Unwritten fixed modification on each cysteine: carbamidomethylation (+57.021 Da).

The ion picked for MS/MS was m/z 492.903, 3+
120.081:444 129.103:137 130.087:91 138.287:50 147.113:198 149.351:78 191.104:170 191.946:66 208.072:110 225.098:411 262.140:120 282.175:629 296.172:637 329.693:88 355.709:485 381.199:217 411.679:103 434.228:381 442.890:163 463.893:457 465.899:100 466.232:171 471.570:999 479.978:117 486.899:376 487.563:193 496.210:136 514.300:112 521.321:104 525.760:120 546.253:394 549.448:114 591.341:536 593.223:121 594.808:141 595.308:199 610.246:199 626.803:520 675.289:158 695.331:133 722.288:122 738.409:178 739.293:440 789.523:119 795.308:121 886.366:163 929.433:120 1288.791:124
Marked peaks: 120.081 -> imm F, 129.103 -> y1-18, 130.087 -> y1-17, 147.113 -> y1, 191.104 -> b3(2+), 225.098 -> b2, 262.140 -> y2, 296.172 -> b5(2+), 381.199 -> b3, 434.228 -> b7(2+), 463.893 -> y11(3+), 471.570 -> precursor-64(3+), 486.899 -> precursor-18(3+), 496.210 -> y4, 525.760 -> b9-18(2+), 546.253 -> y5-64, 591.341 -> b5, 593.223 -> y5-17, 594.808 -> y10-64(2+), 595.308 -> y10-64(2+) iso1, 610.246 -> y5, 626.803 -> y10(2+), 695.331 -> y11(2+), 738.409 -> b6, 739.293 -> y6, 886.366 -> y7
Leading candidate: SHRPIFENSM[+15.9949]DK, very high, 99%
Chemical formula: C62H97N19O21S
Share of listed intensity explained: 70%
Backbone bonds with an ion: 9 of 11
Source protein: Spermatogenesis-associated protein 6 (SPATA6, Q9NWH7)
Precursor neutral mass: 1475.687 Da

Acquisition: The sample derives from Homo sapiens. Digestion enzyme: trypsin. Fragmentation mode: HCD.